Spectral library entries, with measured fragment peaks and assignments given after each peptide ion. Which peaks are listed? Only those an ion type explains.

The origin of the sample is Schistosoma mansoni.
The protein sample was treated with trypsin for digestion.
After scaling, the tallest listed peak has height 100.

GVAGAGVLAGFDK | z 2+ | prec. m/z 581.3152
84.081 15 Imm-K-NH3
86.097 100 Imm-L/I
120.081 23 Imm-F
129.066 11 int(AG)
129.102 57 a2
130.086 12 y1-NH3
147.113 15 y1
157.097 23 b2
157.133 10 int(LA-CO)
185.128 13 int(LA)
262.138 8 y2
466.231 19 y4
537.266 15 y5
650.354 12 y6
806.441 9 y8
Certainty: very strong, 98%

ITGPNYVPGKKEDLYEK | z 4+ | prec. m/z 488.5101
147.113 87 y1
155.081 25 int(GP)
159.076 21 int(TG)
186.124 40 int(GK)
187.144 52 a2
212.102 57 int(PN)
215.139 20 b2
258.145 61 y2-H2O
269.124 26 int(GPN)
276.155 45 y2
283.177 36 int(PGK)
375.166 29 int(PNY)
439.219 29 y3
483.256 42 b5
552.302 40 y4
628.307 37 b6-H2O
629.297 33 b6-NH3
646.319 32 b6
655.338 19 int(PGKKED)
796.371 88 y6
924.465 100 y7
1109.576 32 y9
1206.640 91 y10
Certainty: very strong, 99%

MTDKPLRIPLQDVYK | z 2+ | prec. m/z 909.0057
129.103 34 y1-H2O
130.087 12 y1-NH3
136.076 14 Imm-Y
147.113 22 y1
244.129 10 int(DK)
292.166 5 y2-H2O
310.176 43 y2
409.245 14 y3
454.231 9 int(PLQD)
524.275 7 y4
704.885 11 b12^2+
842.456 17 b7
862.470 16 y7
927.548 8 a8
955.538 14 b8
1165.678 9 b10
1265.737 3 a11
1293.735 10 b11
1324.767 9 y11-NH3
1341.792 43 y11
1408.762 100 b12
1469.883 14 y12
1507.820 25 b13
1642.899 4 a14
1670.881 18 b14
1817.004 22 p
Certainty: very strong, 99%